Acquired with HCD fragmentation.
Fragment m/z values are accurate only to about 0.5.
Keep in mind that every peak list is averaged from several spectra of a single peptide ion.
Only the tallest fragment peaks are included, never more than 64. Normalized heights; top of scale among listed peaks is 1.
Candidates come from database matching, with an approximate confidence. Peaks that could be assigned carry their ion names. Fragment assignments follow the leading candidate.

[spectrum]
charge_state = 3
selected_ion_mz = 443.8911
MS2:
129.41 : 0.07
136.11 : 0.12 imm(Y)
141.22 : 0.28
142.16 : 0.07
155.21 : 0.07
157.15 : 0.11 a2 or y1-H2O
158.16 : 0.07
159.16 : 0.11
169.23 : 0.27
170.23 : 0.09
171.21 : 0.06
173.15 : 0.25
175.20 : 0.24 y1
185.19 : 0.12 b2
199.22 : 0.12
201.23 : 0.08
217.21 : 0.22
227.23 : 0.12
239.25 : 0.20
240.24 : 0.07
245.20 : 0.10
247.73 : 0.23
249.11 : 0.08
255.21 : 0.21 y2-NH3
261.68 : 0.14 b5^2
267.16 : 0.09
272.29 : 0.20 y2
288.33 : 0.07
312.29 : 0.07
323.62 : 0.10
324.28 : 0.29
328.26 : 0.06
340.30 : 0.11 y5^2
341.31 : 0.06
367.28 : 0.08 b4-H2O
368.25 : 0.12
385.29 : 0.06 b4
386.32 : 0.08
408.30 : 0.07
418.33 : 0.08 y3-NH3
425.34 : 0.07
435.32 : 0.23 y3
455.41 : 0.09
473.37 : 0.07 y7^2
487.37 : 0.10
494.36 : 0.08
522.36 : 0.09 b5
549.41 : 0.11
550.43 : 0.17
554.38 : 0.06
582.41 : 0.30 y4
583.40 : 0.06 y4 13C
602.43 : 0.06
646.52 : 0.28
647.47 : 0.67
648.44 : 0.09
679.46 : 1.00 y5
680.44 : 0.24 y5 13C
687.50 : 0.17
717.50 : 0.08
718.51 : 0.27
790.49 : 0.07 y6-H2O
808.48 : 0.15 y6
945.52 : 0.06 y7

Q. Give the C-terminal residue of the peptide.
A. Residue: arginine (R).

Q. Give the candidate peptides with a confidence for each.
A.
1) PSVTHEPFYPR, 99%